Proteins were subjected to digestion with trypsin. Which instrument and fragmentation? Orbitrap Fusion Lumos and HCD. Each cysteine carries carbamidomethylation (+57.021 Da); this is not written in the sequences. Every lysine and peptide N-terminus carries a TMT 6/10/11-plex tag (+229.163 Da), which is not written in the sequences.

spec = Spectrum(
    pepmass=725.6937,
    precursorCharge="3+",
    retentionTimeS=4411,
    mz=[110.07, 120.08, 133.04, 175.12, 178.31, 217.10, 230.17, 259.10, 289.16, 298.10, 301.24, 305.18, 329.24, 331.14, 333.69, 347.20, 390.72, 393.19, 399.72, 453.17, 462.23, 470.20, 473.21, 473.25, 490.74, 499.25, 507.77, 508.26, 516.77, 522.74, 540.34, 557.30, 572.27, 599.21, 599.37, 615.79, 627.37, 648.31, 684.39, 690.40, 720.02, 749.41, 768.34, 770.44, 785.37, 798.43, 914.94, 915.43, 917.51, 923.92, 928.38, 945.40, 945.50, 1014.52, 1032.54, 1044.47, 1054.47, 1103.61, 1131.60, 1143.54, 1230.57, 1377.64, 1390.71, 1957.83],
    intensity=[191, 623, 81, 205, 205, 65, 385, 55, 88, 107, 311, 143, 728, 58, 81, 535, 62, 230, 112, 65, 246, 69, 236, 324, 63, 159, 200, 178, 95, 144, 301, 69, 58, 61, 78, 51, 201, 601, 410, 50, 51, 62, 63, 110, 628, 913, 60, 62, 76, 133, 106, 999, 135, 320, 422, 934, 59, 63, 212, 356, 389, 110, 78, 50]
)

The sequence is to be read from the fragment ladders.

Precursor: m/z 725.6937; charge: 3+; neutral mass: 2174.059 Da.

y ladder as read from the C-terminus, with water plus a proton (19.018) as the base:
y1 175.12: +156.10 = R
y3 347.20: +172.08 = possibly A + T
y4 462.23: +115.03 = D
y5 648.31: +186.08 = W
y6 785.37: +137.06 = H
y7 945.40: +160.03 = C(+57.02)
y8 1044.47: +99.07 = V
y9 1143.54: +99.07 = V
y10 1230.57: +87.03 = S
y11 1377.64: +147.07 = F
Step from the final y ion to the whole peptide (MH+): 797.43 = an open gap

The b ladder begins at 1.007 (a proton) and is read from the N-terminus:
b1 329.24: +328.23 = V with the terminal +229.16
b3 540.34: +211.10 = possibly N + P
b4 627.37: +87.03 = S
b5 684.39: +57.02 = G
b6 798.43: +114.04 = N
b7 945.50: +147.07 = F
b8 1032.54: +87.04 = S
b9 1131.60: +99.06 = V
b11 1390.71: +259.11 = possibly C(+57.02) + V, or M + Q

Reading, N- to C-terminus: V<gap 211.10>SGNFSVVCHWD<gap 172.08>R (unresolved stretches are given as masses).

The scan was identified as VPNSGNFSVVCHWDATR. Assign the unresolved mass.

211.10 = PN (calculated 211.096)
172.08 = AT (calculated 172.085)
The peptide's calculated mass is 2174.053 Da.

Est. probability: 99%
Explained peaks:
- 175.12: y1
- 347.20: y3
- 462.23: y4
- 648.31: y5
- 785.37: y6
- 393.19: y6²⁺
- 945.40: y7
- 473.21: y7²⁺
- 1044.47: y8
- 522.74: y8²⁺
- 1143.54: y9
- 572.27: y9²⁺
- 1230.57: y10
- 615.79: y10²⁺
- 1377.64: y11
- 923.92: y16²⁺
- 329.24: b1
- 540.34: b3
- 627.37: b4
- 684.39: b5
- 798.43: b6
- 945.50: b7
- 1032.54: b8
- 1131.60: b9
- 1390.71: b11
- 914.94: b14²⁺
- 768.34: y6-NH3
- 928.38: y7-NH3
- 1014.52: b8-H2O
- 301.24: a1
- 599.37: a4
- 770.44: a6
- 917.51: a7
- 1103.61: a9
- 720.02: precursor-NH3³⁺
- 259.10: int(NSG)
- 298.10: int(CH)
- 470.20: int(PNSGN)
- 599.21: int(CHWD)
- 110.07: imm H
- 120.08: imm F
- 133.04: imm C(cam)
- 230.17: intact tag